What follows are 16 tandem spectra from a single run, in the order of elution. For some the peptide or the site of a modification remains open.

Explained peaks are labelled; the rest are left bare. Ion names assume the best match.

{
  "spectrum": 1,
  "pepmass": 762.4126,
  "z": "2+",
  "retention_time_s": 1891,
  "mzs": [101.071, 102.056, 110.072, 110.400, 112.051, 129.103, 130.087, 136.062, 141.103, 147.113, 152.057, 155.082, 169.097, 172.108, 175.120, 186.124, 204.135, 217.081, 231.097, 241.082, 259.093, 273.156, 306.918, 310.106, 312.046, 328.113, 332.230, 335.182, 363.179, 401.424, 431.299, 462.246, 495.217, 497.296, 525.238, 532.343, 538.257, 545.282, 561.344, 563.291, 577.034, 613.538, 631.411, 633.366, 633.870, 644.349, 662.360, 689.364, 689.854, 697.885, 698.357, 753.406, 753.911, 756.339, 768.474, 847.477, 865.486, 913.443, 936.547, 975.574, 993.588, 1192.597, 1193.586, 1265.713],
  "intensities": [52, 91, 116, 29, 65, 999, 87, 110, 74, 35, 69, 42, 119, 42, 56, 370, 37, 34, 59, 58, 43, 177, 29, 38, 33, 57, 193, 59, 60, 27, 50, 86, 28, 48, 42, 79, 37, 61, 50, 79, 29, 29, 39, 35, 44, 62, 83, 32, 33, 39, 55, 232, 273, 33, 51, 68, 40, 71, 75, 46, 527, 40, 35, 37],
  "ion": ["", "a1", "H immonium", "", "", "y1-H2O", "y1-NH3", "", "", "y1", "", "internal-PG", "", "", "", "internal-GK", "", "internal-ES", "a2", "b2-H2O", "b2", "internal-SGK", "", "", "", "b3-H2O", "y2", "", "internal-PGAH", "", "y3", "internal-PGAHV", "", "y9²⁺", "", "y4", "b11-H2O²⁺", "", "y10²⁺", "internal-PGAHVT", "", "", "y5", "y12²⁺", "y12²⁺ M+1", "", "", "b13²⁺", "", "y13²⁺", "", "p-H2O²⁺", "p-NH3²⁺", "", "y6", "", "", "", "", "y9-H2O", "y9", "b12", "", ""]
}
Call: EESGKPGAHVTVK[Carbamidomethyl]K (90%)
Modifications: carbamidomethylation on K13; Error: +0.2 ppm; Protein's organism: Homo sapiens; Order not fixed by the main ion series: S3-G4, P6-A8

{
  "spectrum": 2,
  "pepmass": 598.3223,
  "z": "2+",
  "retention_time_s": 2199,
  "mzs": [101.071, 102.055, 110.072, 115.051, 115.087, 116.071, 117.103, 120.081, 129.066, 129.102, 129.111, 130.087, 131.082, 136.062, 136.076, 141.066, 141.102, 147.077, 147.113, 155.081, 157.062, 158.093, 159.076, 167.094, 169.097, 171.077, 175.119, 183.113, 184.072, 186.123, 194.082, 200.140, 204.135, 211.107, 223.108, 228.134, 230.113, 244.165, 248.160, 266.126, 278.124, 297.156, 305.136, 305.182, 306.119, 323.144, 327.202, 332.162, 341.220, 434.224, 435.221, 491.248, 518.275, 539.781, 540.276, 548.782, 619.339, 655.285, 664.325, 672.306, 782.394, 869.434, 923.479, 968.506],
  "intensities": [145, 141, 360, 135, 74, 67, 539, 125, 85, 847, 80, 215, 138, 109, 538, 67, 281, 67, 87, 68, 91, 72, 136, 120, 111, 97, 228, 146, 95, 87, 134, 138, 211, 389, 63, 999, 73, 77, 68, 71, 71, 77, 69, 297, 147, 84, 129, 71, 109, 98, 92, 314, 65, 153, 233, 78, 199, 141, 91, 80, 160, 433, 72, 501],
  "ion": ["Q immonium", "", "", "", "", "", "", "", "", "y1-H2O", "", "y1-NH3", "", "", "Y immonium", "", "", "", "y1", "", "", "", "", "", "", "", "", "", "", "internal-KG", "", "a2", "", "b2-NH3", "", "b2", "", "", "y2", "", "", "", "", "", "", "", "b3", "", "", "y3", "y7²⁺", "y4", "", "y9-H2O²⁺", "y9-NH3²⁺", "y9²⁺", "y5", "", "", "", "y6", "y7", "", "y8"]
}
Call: VQVSYKGE[Carbamidomethyl]TK (55%); or VQVSYK[Carbamidomethyl]GETK (15%)
Same sequence; the site is what is uncertain.

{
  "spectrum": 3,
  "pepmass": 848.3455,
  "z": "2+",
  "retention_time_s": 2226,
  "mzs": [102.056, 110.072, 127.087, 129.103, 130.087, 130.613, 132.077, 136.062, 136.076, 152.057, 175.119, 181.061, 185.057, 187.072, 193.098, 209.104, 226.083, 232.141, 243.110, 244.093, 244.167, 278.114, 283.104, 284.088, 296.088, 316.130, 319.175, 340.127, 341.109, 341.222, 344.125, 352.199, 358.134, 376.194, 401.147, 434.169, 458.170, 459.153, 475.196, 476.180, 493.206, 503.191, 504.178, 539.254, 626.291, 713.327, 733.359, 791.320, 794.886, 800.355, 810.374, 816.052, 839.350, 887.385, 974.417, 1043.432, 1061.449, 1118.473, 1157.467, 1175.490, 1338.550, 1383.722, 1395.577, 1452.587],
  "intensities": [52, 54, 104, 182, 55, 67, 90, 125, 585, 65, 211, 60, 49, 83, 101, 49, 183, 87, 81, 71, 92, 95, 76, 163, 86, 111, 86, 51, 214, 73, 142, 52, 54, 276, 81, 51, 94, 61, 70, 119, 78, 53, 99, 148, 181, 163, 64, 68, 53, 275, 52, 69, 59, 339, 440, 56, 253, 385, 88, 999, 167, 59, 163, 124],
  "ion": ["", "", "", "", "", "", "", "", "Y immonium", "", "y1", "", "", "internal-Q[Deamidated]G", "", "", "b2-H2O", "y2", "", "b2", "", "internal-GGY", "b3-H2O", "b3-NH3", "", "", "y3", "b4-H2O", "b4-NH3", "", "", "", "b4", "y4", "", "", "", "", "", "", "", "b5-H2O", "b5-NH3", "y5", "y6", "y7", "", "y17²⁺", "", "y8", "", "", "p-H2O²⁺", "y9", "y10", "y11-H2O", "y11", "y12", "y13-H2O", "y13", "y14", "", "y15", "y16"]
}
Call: NQ[Deamidated]GGYGGSSSSSSYGSGR (70%); or N[Deamidated]QGGYGGSSSSSSYGSGR (25%)
Same sequence; the site is what is uncertain.

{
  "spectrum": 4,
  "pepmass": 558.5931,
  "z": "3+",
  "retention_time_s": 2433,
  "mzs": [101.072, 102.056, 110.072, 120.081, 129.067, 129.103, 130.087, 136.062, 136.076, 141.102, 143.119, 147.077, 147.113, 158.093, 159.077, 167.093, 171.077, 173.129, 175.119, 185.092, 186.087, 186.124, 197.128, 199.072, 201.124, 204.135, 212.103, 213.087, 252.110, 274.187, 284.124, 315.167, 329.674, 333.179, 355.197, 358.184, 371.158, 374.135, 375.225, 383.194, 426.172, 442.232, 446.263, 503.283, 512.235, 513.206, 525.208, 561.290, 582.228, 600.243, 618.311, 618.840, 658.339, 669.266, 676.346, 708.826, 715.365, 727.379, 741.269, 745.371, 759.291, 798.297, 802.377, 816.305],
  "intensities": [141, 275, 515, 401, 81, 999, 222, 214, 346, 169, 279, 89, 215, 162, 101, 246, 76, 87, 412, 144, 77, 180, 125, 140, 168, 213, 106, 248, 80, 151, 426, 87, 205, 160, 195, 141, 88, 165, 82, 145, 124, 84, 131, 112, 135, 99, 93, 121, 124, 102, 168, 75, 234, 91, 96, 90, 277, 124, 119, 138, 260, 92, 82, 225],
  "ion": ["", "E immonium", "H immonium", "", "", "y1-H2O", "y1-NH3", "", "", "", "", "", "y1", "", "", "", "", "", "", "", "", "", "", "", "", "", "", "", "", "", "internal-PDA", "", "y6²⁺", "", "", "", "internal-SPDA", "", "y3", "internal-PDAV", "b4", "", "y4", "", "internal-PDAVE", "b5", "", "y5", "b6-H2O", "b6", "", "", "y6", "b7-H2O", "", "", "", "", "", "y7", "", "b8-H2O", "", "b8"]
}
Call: [Carbamidomethyl]-SSGHSSSELSPDAVEK (60%); or SSGH[Carbamidomethyl]SSSELSPDAVEK (15%)
Same sequence; the site is what is uncertain.

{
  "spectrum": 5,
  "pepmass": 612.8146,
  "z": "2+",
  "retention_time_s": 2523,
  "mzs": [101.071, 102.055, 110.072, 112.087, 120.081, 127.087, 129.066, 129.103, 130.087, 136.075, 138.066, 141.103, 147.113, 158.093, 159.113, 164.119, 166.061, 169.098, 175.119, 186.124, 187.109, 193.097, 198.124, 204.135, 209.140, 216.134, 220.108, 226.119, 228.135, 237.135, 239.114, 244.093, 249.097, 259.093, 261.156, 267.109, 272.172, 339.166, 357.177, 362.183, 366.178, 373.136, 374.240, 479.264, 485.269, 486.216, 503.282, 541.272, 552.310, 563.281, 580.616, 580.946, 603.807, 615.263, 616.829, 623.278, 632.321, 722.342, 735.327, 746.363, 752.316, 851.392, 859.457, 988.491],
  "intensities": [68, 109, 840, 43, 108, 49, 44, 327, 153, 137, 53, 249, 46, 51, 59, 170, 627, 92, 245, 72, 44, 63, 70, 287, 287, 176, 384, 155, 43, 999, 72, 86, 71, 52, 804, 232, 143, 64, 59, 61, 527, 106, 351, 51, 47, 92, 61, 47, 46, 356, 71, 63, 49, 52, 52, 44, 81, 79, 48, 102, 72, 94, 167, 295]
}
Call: no peptide assigned

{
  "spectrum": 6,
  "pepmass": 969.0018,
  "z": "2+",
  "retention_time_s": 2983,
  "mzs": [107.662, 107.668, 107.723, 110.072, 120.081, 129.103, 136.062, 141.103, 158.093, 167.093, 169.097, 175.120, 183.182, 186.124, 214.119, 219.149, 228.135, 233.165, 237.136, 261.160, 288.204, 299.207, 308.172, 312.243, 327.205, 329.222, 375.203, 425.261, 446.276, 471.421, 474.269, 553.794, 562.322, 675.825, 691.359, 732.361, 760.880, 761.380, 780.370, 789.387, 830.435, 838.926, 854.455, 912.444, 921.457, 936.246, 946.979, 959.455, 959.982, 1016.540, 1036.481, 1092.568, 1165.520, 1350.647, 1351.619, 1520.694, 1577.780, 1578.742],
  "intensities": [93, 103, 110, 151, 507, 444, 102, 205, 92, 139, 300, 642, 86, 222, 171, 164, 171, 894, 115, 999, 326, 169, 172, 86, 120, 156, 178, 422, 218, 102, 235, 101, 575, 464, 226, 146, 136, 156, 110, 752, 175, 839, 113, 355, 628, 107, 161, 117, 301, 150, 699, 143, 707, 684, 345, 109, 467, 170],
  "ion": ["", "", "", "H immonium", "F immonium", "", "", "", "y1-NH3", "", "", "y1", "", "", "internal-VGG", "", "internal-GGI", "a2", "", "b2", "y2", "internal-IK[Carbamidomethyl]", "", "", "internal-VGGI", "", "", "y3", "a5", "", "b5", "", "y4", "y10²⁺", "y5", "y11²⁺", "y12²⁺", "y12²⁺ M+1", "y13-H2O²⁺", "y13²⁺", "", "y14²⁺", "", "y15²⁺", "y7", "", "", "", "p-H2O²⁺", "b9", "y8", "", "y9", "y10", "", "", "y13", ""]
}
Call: IFVGGIK[Carbamidomethyl]EDTEEHHLR (35%); or LFVGGIK[Carbamidomethyl]EDTEEHHLR (35%)
The I/L forms fit the peaks equally well.

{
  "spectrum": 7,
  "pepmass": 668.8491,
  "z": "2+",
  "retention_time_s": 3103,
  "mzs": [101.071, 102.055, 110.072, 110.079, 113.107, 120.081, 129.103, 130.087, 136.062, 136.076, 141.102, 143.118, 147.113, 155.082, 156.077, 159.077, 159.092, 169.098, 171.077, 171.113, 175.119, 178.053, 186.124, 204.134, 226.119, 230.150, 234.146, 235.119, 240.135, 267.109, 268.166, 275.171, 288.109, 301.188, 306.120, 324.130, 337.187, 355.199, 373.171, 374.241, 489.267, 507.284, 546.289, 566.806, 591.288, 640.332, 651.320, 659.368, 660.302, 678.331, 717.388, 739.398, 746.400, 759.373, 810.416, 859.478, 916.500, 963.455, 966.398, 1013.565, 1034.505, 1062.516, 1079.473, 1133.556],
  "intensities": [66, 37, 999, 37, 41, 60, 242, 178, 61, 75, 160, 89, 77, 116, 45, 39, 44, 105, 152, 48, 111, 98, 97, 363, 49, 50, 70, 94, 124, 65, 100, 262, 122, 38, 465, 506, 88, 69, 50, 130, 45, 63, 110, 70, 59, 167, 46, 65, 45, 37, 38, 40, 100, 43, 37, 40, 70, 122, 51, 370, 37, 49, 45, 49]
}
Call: unassigned

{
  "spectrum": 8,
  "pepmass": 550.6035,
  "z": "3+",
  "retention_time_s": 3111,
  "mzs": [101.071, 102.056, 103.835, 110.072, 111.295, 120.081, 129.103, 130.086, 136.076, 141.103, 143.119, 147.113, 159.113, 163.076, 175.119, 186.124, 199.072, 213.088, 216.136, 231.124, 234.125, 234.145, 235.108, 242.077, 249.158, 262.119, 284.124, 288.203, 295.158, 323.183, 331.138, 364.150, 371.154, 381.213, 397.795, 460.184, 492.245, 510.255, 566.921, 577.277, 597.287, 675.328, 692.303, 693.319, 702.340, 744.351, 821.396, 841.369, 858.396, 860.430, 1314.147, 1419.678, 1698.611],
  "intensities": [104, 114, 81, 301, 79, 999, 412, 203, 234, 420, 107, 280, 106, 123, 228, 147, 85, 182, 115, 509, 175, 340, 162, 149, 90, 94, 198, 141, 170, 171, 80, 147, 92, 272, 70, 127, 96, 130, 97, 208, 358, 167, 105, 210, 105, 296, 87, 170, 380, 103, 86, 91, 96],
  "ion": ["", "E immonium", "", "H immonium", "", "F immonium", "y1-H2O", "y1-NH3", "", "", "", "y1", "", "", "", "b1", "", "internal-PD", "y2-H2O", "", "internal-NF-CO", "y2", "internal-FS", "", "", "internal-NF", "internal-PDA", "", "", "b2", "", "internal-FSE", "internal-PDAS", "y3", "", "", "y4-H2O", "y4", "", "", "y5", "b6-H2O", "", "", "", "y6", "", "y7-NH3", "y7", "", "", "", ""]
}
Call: [Carbamidomethyl]-KHPDASVNFSEFSK (75%); or K[Carbamidomethyl]HPDASVNFSEFSK (10%)
Same sequence; the site is what is uncertain.
Protein's organism: Homo sapiens

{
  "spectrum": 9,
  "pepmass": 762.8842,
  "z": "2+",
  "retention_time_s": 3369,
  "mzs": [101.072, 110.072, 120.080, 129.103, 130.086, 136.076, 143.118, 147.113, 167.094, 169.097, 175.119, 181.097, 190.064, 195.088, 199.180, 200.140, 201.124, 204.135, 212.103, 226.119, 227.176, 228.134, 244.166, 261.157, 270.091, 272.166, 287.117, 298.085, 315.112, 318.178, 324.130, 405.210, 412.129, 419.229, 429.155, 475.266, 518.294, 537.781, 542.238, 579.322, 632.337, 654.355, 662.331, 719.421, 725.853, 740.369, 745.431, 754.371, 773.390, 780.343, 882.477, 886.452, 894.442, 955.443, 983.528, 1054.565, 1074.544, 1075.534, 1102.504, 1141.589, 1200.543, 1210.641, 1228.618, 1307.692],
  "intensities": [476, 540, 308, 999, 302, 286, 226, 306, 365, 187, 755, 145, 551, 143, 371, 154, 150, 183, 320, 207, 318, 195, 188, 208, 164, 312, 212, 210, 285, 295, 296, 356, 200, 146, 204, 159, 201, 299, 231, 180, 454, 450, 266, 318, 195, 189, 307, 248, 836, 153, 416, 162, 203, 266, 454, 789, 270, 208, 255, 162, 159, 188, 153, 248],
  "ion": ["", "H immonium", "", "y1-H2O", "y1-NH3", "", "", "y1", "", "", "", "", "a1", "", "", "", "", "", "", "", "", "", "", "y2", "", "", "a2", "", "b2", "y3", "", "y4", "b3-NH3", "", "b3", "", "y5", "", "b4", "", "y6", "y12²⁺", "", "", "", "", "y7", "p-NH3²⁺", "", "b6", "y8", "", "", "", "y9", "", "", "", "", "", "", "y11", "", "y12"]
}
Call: [Carbamidomethyl]-C[Carbamidomethyl]PNLTHLNLSGNK (90%)
Modifications: carbamidomethylation on the N-terminus and carbamidomethylation on C1; Error: +1.6 ppm; Protein's organism: Homo sapiens; Order not fixed by the main ion series: none

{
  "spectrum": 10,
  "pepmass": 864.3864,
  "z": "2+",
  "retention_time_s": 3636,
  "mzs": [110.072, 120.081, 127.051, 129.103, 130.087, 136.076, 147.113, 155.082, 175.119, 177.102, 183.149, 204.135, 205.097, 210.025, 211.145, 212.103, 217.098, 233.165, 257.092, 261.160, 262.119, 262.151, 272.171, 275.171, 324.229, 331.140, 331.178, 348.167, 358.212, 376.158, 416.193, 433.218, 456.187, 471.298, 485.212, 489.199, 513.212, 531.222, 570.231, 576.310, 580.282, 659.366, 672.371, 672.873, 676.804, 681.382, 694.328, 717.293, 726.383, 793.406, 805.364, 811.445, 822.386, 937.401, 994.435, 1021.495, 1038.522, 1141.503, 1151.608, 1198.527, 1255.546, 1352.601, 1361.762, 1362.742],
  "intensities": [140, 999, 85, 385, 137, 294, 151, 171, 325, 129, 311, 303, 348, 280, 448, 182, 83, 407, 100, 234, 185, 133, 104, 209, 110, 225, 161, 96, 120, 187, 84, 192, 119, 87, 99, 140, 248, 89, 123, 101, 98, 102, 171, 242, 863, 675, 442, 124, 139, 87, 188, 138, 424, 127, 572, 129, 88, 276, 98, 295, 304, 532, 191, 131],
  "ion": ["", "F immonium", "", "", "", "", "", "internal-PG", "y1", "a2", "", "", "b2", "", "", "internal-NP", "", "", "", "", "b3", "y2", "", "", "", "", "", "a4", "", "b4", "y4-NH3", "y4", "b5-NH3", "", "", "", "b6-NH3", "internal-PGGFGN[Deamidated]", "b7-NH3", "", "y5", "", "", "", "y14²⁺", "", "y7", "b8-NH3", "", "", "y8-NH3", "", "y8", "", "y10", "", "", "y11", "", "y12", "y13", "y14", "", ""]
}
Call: FGGNPGGFGN[Deamidated]QGGFGNSR (99%)
Modifications: deamidation on N10; Error: +7.8 ppm; Protein's organism: Homo sapiens; Order not fixed by the main ion series: F1-G2, G9-N10, G15-N16

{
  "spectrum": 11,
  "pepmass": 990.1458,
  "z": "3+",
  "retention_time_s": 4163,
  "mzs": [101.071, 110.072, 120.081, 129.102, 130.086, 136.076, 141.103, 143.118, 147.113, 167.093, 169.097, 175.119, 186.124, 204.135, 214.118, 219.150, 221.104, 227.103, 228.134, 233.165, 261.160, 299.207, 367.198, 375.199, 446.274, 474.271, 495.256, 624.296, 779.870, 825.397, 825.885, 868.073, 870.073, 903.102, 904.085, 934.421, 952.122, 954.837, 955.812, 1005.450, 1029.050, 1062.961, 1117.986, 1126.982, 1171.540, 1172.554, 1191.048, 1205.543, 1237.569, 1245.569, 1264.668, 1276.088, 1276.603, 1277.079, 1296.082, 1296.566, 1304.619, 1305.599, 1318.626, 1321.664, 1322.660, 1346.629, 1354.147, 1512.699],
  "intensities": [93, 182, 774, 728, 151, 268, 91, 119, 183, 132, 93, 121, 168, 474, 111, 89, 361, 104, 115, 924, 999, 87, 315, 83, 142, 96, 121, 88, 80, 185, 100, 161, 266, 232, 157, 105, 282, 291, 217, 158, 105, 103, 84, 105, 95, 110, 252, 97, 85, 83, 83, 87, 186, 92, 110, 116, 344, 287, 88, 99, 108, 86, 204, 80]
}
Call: none found

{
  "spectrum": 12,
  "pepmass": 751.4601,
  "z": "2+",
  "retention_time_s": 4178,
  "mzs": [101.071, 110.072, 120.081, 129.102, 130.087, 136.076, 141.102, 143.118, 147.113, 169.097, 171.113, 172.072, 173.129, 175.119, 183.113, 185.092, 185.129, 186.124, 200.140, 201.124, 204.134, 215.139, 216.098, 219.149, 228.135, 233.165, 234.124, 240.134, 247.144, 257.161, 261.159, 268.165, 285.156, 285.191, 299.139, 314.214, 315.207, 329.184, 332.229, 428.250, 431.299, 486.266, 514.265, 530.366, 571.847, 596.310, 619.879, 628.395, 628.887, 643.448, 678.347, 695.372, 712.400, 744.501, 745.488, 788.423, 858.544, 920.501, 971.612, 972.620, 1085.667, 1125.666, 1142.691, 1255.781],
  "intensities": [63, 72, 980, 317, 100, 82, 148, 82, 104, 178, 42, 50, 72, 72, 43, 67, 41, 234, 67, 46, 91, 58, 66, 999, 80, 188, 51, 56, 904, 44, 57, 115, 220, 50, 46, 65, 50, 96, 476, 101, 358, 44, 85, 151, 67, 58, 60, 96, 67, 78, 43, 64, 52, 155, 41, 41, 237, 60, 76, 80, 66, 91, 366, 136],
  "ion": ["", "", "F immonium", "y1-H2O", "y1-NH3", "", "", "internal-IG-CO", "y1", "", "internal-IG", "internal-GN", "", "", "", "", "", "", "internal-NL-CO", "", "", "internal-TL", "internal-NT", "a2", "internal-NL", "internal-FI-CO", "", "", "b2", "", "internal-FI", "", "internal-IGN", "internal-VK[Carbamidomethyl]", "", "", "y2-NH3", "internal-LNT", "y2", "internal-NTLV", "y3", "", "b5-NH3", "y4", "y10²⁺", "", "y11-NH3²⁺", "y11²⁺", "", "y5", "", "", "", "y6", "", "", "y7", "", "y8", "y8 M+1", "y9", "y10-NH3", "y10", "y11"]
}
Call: VFIGNLNTLVVK[Carbamidomethyl]K (75%)

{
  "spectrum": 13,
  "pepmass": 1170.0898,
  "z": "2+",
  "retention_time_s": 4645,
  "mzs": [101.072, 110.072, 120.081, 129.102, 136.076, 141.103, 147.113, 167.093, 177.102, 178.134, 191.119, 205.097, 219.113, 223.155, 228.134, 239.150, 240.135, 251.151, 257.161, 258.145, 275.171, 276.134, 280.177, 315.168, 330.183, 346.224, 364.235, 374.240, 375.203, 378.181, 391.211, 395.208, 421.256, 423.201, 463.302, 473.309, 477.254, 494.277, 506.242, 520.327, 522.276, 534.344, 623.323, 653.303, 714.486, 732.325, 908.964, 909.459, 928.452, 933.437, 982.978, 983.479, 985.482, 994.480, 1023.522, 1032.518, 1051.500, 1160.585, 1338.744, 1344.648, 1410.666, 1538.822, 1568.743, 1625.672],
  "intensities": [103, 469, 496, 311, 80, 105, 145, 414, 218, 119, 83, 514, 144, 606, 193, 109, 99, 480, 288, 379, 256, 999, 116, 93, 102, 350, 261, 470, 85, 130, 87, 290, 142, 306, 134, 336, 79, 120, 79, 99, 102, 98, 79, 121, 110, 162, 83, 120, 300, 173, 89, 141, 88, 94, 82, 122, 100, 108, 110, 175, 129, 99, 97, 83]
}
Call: none found

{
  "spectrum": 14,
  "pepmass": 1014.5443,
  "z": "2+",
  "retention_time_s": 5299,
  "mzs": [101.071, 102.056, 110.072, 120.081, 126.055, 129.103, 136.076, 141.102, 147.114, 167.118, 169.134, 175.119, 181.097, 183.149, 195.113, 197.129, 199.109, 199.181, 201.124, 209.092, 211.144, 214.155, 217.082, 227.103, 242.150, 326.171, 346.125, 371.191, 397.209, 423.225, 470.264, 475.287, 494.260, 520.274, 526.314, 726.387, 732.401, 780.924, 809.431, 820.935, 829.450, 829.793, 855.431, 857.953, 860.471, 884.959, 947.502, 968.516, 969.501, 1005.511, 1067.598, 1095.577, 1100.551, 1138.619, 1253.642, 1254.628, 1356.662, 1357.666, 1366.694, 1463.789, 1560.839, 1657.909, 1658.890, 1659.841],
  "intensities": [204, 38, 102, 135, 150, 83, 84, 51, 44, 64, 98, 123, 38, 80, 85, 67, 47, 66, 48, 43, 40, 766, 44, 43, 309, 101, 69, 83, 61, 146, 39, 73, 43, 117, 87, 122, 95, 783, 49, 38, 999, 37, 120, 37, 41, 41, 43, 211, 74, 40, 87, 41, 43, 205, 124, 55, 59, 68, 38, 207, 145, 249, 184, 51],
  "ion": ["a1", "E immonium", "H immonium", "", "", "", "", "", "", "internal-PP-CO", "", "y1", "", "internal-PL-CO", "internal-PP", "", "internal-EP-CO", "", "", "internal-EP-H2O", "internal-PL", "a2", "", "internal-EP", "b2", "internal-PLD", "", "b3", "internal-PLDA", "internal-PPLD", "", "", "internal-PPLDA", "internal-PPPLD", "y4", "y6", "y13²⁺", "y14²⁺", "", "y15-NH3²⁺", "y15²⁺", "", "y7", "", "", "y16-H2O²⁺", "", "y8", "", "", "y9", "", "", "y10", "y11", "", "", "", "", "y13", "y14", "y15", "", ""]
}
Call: [Carbamidomethyl]-AIEPPPLDAVIEAEHTLR (65%)

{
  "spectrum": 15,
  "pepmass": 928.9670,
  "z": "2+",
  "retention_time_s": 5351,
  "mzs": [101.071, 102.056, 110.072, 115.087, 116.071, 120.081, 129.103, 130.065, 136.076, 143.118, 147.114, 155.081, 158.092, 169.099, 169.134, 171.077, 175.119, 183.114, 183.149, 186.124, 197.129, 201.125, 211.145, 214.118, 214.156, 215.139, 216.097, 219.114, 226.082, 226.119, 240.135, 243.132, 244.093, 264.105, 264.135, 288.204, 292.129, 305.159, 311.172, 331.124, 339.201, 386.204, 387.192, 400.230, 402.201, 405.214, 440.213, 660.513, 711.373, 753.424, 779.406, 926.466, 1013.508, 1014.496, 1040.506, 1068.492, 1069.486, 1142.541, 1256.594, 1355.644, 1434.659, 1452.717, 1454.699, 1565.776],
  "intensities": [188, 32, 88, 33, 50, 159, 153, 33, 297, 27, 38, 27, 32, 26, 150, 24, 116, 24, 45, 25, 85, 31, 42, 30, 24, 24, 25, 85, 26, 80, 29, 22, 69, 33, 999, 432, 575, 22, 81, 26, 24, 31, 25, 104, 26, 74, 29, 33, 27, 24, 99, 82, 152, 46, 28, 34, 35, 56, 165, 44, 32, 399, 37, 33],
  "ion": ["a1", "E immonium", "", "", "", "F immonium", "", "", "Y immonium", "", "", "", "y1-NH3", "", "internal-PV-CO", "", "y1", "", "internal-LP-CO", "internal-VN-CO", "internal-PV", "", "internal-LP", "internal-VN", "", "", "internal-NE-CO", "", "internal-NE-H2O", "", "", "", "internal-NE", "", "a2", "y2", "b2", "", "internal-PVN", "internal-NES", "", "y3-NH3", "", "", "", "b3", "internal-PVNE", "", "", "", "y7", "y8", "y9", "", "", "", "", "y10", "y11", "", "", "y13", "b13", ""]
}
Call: [Carbamidomethyl]-AYLPVNESFGFTADLR (70%)

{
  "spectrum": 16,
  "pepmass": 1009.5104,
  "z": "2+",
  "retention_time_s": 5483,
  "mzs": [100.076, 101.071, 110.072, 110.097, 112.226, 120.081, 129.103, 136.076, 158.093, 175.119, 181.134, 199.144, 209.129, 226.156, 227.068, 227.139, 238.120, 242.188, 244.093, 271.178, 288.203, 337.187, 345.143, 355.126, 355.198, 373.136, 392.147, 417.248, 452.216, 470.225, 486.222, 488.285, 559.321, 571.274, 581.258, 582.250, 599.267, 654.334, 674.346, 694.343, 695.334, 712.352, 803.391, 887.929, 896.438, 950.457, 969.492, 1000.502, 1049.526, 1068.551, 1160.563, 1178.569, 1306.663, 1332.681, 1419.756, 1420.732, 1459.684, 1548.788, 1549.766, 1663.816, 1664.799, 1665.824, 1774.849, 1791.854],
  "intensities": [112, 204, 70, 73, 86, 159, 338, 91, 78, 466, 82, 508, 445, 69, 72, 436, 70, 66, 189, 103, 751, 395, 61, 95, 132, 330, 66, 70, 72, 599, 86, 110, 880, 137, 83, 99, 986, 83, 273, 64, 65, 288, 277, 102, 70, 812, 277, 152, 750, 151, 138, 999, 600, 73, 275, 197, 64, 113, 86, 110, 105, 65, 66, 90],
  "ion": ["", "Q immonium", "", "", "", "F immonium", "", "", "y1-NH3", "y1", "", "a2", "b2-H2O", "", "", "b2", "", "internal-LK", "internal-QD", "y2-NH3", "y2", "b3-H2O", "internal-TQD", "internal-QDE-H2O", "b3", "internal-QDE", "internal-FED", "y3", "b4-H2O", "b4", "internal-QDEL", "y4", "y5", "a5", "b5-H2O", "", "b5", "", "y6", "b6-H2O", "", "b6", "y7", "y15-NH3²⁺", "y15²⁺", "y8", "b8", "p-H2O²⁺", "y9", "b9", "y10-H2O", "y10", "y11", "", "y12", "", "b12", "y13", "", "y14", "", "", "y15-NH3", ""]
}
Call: [Delta:H(2)C(2)]-VTQDELKEVFEDAAEIR (85%)
Modifications: an acetaldehyde adduct on the N-terminus; Error: +2.9 ppm; Protein's organism: Homo sapiens; Order not fixed by the main ion series: V1-T2

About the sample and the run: The study's record names Escherichia coli and Homo sapiens. The study presents Orthogonal Organic Phase Separation (OOPS), a method that enriches RNA-binding proteins from the interface of an acid guanidinium-phenol-chloroform extraction, for proteomics. It is applied to human cell lines and E. coli, including UV-crosslinked versus non-crosslinked samples and a cell-cycle arrest model. Sample details: strain: HEK-293; material: cells; method: Q Exactive, data-dependent HCD, unlabeled. The proteins were cleaved with trypsin. Fragmentation technique: HCD.